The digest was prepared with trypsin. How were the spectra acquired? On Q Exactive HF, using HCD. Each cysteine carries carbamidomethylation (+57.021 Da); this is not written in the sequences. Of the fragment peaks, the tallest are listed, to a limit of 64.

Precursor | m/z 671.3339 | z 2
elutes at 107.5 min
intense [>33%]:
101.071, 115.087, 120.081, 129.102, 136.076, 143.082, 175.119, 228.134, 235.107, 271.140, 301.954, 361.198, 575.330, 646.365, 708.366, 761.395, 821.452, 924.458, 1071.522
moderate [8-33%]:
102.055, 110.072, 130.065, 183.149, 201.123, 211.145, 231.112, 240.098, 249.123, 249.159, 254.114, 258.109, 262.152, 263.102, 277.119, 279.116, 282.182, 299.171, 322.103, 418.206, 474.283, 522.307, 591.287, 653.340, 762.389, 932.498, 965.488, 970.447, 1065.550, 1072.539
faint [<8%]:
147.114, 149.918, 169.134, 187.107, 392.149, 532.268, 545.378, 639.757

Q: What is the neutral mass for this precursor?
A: Result 1340.653 Da; calc: (m/z − 1.00728) × 2.

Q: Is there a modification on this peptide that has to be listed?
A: Yes, specifically carbamylation on the N-terminus.

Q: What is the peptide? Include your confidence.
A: (carb)-VQFYDATIWR 0.85; or other 0.15

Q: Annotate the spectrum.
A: {"101.071": "imm(Q)", "115.087": "a1", "120.081": "imm(F)", "136.076": "imm(Y)", "143.082": "b1", "175.119": "y1", "254.114": "b2-NH3", "271.140": "b2", "361.198": "y2", "418.206": "b3", "474.283": "y3", "575.330": "y4", "591.287": "y9-H2O++", "646.365": "y5", "761.395": "y6", "924.458": "y7", "1071.522": "y8"}